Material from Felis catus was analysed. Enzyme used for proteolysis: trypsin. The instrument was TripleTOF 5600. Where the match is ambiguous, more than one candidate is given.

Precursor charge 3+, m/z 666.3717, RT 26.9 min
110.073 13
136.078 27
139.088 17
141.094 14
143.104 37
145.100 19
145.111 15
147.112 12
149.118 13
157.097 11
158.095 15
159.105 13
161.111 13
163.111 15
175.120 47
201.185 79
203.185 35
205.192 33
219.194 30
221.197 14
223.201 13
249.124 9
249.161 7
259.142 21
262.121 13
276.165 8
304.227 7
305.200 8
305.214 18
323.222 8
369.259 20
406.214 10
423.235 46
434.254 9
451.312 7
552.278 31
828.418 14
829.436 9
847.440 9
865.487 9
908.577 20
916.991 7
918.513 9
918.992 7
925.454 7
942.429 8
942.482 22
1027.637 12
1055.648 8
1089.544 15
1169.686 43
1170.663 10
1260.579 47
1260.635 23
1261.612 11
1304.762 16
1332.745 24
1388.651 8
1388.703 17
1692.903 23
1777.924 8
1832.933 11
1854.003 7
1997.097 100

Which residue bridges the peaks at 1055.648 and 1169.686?
That is a gap of 114.038, so it matches asparagine (N) (residue mass 114.043).

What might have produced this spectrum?
(itraq8)-K(itraq8)GNFNYIEFTR, 0.99

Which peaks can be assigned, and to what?
175.120 is y1; 276.165 is y2; 423.235 is y3; 552.278 is y4; 828.418 is y6; 942.482 is y7; 1089.544 is y8; 1260.579 is y10; 369.259 is b1 2+; 908.577 is b3; 1055.648 is b4; 1169.686 is b5; 1332.745 is b6; 158.095 is y1-NH3; 259.142 is y2-NH3; 406.214 is y3-NH3; 925.454 is y7-NH3; 1304.762 is a6; 1997.097 is p; 136.078 is immonium Y; 305.214 is tag ion